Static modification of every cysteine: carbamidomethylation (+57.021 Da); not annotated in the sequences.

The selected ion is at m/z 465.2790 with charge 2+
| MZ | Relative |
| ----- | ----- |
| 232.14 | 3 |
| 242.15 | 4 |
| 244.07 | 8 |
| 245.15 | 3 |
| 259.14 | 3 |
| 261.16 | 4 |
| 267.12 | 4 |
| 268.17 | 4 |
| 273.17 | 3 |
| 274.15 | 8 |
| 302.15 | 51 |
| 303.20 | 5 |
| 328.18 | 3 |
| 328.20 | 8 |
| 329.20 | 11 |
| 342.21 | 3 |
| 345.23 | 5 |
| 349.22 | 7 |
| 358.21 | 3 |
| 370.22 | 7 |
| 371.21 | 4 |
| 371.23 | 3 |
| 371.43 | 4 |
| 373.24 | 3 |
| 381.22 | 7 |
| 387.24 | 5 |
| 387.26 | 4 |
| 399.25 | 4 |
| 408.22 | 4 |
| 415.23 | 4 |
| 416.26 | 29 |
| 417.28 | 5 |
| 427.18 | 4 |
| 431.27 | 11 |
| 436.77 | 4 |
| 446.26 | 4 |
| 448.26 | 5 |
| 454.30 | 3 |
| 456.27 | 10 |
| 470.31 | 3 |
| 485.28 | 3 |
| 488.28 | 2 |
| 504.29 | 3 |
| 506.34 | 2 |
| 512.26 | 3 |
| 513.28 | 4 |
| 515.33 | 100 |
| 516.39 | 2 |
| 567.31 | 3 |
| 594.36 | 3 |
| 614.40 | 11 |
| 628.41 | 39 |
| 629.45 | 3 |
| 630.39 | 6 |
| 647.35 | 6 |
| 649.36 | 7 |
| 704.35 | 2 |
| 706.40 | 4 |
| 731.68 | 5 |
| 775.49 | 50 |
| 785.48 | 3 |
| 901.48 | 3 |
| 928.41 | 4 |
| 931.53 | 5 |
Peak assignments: 232.14 = y2; 242.15 = internal-ALG; 261.16 = internal-FL; 274.15 = a3; 302.15 = b3; 328.20 = y3-NH3; 345.23 = y3; 415.23 = b4; 416.26 = y4; 431.27 = internal-FLVA; 436.77 = y8²⁺; 515.33 = y5; 628.41 = y6; 775.49 = y7
Candidate: GPFLVALGR
P(correct): 99%
Modifications: none
Molecular formula: C44H72N12O10
Calculated mass: 928.5494 Da
Precursor error: -6.4 ppm
Matched intensity: 59%
Bonds covered: 7 of 8
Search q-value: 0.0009
Neutral mass: 928.543 Da
Residues whose order the peaks leave open: G8-R9

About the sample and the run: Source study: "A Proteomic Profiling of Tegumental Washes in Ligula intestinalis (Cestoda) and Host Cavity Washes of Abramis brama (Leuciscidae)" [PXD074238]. The study characterises the host–parasite interface between Ligula intestinalis plerocercoids and their fish host, the common bream. Proteomes of tegumental washes from the parasite surface and of body cavity washes from infected and uninfected bream were compared, with each sample run in duplicate. Experimental condition: extract: PBS wash with protease inhibitors. The peptides come from proteins digested with trypsin. Instrument = timsTOF Pro.